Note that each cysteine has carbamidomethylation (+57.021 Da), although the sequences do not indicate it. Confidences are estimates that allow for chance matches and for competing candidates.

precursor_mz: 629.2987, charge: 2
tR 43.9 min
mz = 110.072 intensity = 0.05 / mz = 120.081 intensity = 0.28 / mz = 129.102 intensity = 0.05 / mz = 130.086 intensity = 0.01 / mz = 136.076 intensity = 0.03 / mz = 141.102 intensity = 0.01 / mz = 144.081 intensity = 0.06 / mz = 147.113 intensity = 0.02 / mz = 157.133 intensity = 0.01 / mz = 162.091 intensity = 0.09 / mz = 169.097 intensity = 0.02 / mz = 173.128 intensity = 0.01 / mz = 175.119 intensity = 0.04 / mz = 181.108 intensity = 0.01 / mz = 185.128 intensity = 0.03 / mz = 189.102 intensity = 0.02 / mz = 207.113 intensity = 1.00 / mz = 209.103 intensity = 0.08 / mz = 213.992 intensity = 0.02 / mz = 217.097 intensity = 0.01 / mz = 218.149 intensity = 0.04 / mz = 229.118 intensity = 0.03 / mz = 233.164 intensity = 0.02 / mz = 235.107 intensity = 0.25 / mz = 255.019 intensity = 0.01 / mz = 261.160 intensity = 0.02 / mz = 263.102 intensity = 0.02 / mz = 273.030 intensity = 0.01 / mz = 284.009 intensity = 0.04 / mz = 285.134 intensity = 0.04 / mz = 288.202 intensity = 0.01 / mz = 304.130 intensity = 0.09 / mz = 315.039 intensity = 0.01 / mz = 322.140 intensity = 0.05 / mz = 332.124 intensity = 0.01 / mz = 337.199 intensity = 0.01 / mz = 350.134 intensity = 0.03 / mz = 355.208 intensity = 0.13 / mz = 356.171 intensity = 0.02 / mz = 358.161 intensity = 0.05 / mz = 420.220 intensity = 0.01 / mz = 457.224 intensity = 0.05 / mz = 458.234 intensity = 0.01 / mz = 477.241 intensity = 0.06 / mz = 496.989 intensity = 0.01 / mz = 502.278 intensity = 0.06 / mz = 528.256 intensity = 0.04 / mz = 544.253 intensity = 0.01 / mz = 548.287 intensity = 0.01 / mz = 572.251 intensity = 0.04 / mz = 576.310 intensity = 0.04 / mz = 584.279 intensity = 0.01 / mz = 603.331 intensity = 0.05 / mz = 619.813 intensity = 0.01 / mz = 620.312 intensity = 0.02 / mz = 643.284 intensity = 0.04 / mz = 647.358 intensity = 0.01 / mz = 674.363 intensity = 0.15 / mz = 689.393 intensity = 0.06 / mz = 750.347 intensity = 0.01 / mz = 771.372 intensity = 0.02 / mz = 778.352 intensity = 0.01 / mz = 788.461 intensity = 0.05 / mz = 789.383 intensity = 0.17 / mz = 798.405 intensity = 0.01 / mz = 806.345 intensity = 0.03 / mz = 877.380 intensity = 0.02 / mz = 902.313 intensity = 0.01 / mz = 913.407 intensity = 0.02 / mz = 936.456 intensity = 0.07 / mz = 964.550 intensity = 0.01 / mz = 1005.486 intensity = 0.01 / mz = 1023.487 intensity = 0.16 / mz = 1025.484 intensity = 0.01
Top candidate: SFSFDATFHAK
How sure: 0.99
Chemical formula: C59H80N14O17
Theoretical neutral mass: 1256.5826 Da
Matched intensity: 71%
Cleavages seen: 9 of 10
Protein: Caspase-3 (CASP3, P42574)
Organism: Homo sapiens
Neutral mass: 1256.583 Da
Residues whose order the peaks leave open: S1-F2
Peak assignments: 110.072 -> imm H, 120.081 -> imm F, 129.102 -> y1-H2O, 130.086 -> y1-NH3, 147.113 -> y1, 181.108 -> int HA-CO, 207.113 -> a2, 209.103 -> int HA, 217.097 -> b2-H2O, 218.149 -> y2, 235.107 -> b2, 263.102 -> int FD, 285.134 -> int FH, 304.130 -> b3-H2O, 322.140 -> b3, 332.124 -> int SFD-H2O, 337.199 -> y3-H2O, 350.134 -> int SFD, 355.208 -> y3, 356.171 -> int FHA, 502.278 -> y4, 603.331 -> y5, 674.363 -> y6, 771.372 -> y7-H2O, 789.383 -> y7, 936.456 -> y8, 1005.486 -> y9-H2O, 1023.487 -> y9

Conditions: Origin (species): Homo sapiens. Fragmentation technique: HCD.